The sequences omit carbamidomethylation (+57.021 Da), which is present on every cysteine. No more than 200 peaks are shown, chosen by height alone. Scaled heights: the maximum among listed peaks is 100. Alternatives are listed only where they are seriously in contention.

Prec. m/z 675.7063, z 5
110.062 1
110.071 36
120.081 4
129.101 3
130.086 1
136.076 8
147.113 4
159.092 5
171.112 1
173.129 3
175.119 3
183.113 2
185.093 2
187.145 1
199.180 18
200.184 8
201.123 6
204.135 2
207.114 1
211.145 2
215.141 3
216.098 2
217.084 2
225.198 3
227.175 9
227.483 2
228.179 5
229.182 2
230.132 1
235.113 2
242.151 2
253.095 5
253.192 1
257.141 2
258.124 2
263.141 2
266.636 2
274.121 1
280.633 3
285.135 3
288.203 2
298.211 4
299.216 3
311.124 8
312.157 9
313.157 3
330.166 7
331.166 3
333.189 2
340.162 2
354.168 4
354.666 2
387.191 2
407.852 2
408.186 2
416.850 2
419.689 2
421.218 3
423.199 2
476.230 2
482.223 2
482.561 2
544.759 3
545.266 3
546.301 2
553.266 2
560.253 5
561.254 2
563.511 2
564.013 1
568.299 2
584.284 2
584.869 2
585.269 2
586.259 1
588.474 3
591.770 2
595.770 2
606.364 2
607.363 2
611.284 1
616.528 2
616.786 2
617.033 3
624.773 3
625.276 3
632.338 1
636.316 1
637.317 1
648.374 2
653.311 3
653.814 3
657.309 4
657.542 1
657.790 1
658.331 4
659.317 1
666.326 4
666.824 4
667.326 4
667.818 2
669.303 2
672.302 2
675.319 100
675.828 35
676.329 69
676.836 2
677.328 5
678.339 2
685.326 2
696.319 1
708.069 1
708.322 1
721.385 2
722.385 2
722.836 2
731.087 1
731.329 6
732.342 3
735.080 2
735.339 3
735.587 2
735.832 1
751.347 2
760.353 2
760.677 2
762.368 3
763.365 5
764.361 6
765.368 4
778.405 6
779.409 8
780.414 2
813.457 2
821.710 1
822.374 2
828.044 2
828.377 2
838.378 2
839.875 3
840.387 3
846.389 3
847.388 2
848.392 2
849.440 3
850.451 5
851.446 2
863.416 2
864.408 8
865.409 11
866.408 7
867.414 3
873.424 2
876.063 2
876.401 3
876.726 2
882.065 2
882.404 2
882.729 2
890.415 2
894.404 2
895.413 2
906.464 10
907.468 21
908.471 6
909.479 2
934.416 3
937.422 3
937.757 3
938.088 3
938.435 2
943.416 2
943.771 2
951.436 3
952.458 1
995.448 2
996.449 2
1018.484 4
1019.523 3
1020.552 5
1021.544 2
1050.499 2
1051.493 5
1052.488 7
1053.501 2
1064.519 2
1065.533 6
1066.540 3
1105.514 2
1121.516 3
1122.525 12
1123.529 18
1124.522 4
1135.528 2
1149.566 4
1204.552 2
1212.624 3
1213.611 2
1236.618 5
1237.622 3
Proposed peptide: HDLGHFMLHCLTTDKYDGHTTYPSHVYE 0.99
Mods: only the fixed ones | Molecular formula: C150H212N40O46S2 | Cleavages seen: 16 of 27 | Protein match: Flavin reductase (NADPH) (BLVRB, P52556) | Observed mass: 3373.495 Da | Order not shown by the fragments: H1-D2, L3-G4, L11-D14, K15-Y16, D17-H19, P23-S24, H25-V26, Y27-E28
Fragment ions: 110.071 = imm. H, 120.081 = imm. F, 136.076 = imm. Y, 253.095 = b2, 280.633 = b5++, 311.124 = y2, 340.162 = int. HTT, 354.168 = b6++, 354.666 = b6++ iso1, 416.850 = b10+++, 419.689 = b7++, 421.218 = int. PSHV, 423.199 = b4, 476.230 = b8++, 544.759 = b9++, 560.253 = b5, 561.254 = b5 iso1, 584.284 = int. PSHVY, 624.773 = b10++, 625.276 = b10++ iso1, 657.309 = b16+++, 672.302 = parent-NH3^5, 722.836 = b12-H2O++, 731.329 = y6, 760.353 = b19+++, 838.378 = b7, 839.875 = b14++, 840.387 = y14-NH3++, 846.389 = y21+++, 882.065 = b22+++, 882.404 = b22+++ iso1, 894.404 = y7, 895.413 = y7 iso1, 943.416 = b24+++, 951.436 = b8, 995.448 = y8, 996.449 = y8 iso1

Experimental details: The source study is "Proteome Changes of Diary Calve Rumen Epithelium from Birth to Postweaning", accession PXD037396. Source organism: Bos taurus. Recorded for this sample: strain: Holstein; material: rumen epithelium. Digestion of the proteins employed trypsin. For these measurements the instrument was Q Exactive HF and fragmentation was done by HCD.